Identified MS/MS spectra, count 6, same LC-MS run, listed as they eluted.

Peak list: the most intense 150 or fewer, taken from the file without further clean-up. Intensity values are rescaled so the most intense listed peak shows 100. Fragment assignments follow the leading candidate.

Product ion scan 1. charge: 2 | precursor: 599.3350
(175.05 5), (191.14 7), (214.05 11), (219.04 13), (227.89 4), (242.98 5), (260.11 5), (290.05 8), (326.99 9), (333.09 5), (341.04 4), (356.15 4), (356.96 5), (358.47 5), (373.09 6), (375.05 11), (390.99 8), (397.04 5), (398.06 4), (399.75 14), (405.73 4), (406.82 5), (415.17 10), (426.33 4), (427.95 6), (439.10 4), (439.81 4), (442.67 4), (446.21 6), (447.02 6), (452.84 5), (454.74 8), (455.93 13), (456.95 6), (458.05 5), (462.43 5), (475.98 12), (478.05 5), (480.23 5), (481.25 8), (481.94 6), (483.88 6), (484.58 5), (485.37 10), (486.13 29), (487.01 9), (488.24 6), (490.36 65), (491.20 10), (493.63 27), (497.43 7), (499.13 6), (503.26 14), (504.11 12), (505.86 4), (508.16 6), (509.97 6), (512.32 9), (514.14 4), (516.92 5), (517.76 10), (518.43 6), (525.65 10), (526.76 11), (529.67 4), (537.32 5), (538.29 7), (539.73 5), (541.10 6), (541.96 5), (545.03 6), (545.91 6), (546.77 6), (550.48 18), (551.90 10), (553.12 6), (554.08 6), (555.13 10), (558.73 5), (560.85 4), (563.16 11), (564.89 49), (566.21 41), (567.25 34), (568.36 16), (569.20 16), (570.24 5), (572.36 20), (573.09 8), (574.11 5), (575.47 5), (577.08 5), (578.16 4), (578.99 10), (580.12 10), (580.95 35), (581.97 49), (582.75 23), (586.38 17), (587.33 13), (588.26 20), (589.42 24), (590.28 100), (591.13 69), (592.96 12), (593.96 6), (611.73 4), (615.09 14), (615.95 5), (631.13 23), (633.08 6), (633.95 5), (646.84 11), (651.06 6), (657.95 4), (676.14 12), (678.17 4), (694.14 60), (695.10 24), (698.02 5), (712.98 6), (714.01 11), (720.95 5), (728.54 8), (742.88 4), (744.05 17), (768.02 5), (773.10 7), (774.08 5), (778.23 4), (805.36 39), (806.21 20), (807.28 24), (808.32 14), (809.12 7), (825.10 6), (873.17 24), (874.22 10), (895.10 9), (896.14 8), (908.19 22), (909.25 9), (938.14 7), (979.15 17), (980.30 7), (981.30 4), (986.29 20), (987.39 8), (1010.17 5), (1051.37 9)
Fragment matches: 219.04: b2; 260.11: y2; 290.05: b3; 390.99: b4; 397.04: y3; 454.74: y8^2; 486.13: b5-H2O; 487.01: b5-H2O iso1; 490.36: y9^2; 525.65: y10^2; 564.89: y5; 590.28: p-H2O^2; 615.09: b6-H2O; 615.95: b6-H2O iso1; 633.08: b6; 676.14: y6-H2O; 694.14: y6; 695.10: y6 iso1; 807.28: y7; 808.32: y7 iso1; 908.19: y8; 909.25: y8 iso1; 979.15: y9; 980.30: y9 iso1; 1051.37: b10
Potential peptides: {"FAATIEPAHLK": "firm"}

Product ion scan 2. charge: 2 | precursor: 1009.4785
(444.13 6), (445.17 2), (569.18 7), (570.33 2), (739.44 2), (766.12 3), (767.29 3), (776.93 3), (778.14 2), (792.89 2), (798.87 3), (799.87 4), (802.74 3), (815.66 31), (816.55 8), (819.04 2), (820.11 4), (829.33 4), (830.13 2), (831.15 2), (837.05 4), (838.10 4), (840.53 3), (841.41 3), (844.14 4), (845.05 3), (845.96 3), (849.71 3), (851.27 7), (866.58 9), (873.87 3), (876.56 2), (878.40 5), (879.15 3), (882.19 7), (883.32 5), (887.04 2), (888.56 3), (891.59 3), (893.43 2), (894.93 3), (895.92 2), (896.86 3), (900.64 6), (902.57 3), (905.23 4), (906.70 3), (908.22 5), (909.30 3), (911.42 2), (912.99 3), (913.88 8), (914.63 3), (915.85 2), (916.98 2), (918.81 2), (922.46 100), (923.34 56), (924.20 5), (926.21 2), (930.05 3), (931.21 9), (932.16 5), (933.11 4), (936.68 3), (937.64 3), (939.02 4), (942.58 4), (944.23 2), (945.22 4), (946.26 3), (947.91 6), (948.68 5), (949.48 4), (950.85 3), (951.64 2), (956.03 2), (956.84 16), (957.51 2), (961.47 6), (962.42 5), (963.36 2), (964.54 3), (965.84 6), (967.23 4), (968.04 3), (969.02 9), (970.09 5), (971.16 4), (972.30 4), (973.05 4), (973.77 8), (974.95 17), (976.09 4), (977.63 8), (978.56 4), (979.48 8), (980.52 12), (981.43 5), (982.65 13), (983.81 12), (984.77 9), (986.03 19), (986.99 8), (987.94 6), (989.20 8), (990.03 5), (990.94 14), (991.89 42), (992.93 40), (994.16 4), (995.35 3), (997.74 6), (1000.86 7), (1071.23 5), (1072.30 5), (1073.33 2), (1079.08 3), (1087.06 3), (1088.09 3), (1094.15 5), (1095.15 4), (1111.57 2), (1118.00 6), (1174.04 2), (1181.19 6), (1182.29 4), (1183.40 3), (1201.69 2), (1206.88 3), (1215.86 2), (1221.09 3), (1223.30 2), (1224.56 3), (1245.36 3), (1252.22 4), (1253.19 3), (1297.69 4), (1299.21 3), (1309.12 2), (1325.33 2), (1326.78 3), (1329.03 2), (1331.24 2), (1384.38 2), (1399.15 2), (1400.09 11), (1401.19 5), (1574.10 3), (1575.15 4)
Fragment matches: 922.46: y17^2; 931.21: y9; 932.16: y9 iso1
Potential peptides: {"SSPPYSFASYSGNQTPSLK": "good"}

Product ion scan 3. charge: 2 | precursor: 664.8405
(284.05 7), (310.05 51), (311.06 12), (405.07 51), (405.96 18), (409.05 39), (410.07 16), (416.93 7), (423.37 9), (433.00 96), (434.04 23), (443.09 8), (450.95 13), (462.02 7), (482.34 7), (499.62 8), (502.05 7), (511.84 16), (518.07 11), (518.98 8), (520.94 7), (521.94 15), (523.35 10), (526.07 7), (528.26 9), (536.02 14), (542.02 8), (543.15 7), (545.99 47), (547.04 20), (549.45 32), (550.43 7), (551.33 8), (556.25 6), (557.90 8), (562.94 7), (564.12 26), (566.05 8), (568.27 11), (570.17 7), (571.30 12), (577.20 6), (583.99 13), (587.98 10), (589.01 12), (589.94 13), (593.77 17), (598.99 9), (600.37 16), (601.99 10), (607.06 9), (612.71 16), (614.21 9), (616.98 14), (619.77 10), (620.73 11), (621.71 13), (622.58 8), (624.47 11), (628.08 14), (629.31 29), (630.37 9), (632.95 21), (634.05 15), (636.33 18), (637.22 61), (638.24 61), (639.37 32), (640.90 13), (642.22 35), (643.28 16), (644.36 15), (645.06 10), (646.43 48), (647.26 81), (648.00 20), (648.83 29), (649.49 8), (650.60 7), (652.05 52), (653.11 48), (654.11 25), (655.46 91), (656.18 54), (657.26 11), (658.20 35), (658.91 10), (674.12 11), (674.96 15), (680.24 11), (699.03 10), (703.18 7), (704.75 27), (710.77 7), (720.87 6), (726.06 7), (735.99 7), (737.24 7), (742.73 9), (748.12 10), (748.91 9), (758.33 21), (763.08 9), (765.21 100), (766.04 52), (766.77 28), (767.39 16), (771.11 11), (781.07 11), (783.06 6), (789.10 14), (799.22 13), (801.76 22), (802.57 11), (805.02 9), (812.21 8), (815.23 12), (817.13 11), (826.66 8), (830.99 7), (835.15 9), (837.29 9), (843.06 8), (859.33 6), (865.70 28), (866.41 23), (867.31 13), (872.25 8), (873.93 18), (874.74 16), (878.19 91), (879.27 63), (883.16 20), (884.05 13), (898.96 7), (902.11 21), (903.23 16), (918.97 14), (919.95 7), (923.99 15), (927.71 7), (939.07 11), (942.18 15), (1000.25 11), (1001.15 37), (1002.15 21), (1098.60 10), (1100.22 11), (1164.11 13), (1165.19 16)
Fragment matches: 310.05: y2; 409.05: y3; 433.00: b4-H2O; 434.04: b4-H2O iso1; 450.95: b4; 564.12: b5; 637.22: y5; 655.46: p-H2O^2; 674.12: b6-H2O; 765.21: y6; 766.04: y6 iso1; 878.19: y7; 879.27: y7 iso1
Potential peptides: {"ETGYLQDLVYK": "firm"}

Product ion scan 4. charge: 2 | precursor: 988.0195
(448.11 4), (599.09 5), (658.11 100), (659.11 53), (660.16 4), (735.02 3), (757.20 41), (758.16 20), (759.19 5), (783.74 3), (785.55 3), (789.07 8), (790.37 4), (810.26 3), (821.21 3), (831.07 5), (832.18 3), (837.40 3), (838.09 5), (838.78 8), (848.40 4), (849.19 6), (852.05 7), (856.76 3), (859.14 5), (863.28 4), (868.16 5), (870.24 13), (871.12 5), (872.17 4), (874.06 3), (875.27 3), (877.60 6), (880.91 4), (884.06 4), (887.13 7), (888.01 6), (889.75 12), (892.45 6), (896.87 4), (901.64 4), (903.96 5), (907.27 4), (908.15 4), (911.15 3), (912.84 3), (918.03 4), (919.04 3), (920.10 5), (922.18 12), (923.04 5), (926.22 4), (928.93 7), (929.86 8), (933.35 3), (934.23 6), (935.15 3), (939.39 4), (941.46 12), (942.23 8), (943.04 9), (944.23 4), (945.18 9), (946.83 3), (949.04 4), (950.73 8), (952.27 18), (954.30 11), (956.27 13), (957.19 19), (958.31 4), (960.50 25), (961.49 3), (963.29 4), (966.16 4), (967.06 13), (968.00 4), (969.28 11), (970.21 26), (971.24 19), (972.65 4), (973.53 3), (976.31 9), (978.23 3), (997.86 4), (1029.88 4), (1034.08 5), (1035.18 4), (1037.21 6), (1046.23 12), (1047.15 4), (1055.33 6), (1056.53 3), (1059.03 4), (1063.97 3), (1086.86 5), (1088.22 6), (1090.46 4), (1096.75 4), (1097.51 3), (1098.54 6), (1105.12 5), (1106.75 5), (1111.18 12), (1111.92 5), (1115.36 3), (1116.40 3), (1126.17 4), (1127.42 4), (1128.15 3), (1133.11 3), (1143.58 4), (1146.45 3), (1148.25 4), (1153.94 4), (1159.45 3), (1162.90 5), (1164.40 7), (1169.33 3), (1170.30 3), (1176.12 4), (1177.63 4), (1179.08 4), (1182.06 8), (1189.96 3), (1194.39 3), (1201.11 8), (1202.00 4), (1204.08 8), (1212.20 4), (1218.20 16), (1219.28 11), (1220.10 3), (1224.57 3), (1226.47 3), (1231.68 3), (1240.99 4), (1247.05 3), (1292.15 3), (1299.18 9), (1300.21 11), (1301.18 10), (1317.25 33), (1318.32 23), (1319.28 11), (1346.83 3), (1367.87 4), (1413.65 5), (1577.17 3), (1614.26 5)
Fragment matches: 448.11: y4; 658.11: y6; 659.11: y6 iso1; 757.20: y7; 758.16: y7 iso1; 831.07: b7-NH3; 832.18: b7-NH3 iso1; 870.24: y8; 871.12: y8 iso1; 922.18: y17-H2O^2; 941.46: y9; 1088.22: b10-NH3; 1218.20: b11; 1219.28: b11 iso1; 1317.25: b12; 1318.32: b12 iso1
Potential peptides: {"IWVYNGDADAIVPLTATR": "firm"}

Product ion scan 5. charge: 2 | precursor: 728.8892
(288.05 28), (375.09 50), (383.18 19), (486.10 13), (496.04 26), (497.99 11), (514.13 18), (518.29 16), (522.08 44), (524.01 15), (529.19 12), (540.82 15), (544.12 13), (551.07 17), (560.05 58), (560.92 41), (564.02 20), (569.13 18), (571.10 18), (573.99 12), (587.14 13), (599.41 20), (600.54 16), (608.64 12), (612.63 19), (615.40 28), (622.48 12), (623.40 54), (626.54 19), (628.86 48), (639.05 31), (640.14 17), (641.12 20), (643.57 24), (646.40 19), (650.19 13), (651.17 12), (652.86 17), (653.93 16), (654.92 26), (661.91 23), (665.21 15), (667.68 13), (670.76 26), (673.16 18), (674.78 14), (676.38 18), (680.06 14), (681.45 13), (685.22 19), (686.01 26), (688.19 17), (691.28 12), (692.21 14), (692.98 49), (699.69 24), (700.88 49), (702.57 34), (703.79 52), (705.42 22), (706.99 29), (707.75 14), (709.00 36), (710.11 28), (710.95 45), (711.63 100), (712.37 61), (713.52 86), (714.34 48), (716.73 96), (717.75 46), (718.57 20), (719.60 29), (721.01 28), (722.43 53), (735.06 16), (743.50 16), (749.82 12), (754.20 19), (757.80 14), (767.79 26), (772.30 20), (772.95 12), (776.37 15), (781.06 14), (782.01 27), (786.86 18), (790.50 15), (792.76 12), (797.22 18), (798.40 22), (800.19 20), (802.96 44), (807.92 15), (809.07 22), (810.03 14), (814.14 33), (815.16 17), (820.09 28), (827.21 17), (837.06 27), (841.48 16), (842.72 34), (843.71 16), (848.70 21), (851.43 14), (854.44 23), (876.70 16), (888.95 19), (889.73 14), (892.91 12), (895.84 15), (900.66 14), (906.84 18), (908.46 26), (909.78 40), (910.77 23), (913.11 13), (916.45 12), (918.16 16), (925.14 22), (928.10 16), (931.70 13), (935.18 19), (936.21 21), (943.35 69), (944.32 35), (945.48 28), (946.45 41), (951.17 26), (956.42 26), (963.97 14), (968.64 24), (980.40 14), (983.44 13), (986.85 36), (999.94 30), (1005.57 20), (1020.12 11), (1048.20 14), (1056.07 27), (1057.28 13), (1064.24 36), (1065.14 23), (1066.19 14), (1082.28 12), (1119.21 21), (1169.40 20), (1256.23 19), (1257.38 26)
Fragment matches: 288.05: b3 or y2; 375.09: y3; 383.18: b4-H2O; 514.13: b5; 522.08: y4; 628.86: y10^2; 685.22: y5; 772.30: b7; 814.14: y6; 815.16: y6 iso1; 943.35: y7; 944.32: y7 iso1; 1169.40: b10 or y9
Potential peptides: {"TVSLLEEYFSIR": "firm"}

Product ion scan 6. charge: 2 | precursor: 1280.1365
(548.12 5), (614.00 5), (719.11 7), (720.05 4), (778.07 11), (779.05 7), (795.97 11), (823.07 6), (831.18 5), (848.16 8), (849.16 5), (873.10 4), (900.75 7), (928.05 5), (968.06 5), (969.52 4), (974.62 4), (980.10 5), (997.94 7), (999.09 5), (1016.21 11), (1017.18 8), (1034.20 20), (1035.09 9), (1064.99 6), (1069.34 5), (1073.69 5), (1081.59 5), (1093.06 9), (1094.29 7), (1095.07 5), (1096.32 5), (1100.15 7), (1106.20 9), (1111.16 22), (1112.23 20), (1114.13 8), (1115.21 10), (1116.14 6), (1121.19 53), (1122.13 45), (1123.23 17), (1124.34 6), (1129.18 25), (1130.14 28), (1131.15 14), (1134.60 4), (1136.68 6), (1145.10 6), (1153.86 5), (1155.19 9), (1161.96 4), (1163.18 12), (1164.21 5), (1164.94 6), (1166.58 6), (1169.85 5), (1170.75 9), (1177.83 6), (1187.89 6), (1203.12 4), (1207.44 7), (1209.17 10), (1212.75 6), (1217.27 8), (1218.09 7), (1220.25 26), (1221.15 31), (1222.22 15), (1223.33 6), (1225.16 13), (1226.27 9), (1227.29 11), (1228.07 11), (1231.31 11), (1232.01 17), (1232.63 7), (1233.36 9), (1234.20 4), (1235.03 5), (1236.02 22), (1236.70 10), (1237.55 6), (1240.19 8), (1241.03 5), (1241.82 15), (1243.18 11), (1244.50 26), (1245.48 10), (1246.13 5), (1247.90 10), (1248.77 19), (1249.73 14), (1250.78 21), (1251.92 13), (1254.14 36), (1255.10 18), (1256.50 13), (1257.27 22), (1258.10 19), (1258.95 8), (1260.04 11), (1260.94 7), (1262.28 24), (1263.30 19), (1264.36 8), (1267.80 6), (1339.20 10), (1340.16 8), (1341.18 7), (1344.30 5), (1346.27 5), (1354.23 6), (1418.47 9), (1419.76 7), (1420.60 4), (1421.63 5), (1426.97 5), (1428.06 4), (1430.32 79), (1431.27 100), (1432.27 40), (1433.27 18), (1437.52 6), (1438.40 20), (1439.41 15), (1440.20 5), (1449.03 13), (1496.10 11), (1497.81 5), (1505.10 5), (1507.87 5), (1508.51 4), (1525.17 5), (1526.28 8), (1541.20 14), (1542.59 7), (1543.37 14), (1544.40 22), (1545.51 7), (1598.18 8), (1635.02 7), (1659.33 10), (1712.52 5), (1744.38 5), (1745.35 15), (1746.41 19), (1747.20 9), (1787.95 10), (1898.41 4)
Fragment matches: 548.12: y4; 614.00: b5; 719.11: y6; 795.97: b7-H2O; 831.18: y7-NH3; 848.16: y7; 849.16: y7 iso1; 1016.21: b9; 1034.20: y9; 1035.09: y9 iso1; 1111.16: b10-H2O; 1121.19: y10; 1122.13: y10 iso1; 1129.18: b10; 1220.25: y11; 1339.20: b12; 1340.16: b12 iso1; 1430.32: y13; 1438.40: b13; 1439.41: b13 iso1; 1543.37: y14
Potential peptides: {"SYFTDSLSDLPIVSGEEGNLFIR": "firm"}

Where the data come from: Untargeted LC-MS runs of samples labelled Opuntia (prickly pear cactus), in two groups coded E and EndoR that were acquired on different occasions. Digestion of the proteins employed trypsin. Fragmentation was done with CID. MS2 resolution: low (0.5 m/z tolerance).